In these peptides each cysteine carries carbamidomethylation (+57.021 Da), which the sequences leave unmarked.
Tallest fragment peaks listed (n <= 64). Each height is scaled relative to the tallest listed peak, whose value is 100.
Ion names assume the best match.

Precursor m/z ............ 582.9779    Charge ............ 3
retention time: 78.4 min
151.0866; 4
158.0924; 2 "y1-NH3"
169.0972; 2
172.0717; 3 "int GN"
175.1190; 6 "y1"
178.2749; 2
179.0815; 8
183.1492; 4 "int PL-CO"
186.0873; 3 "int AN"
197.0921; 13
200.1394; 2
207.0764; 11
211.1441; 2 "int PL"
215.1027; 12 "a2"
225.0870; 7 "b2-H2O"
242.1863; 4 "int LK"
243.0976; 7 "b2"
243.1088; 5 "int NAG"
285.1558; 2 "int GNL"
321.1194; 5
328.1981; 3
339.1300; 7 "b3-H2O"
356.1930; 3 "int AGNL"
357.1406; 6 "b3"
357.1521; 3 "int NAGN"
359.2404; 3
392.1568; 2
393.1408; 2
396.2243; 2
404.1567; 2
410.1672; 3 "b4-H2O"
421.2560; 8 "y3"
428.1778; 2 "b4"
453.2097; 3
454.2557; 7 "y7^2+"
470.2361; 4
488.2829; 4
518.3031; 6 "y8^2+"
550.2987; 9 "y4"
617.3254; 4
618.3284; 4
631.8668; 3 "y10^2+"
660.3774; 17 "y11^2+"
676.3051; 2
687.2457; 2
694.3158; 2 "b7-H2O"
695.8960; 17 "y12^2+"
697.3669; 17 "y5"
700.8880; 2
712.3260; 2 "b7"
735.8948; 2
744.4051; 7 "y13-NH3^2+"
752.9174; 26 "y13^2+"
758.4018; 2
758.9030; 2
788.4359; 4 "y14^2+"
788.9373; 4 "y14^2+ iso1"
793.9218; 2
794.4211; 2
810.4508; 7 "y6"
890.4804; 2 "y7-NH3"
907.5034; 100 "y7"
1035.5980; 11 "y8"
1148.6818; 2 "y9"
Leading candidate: [+42.0106]-EANAGNLKPLFEFVR (fair)
Neutral mass: 1745.912 Da

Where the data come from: Digested with trypsin. Spectra from Orbitrap Fusion Lumos.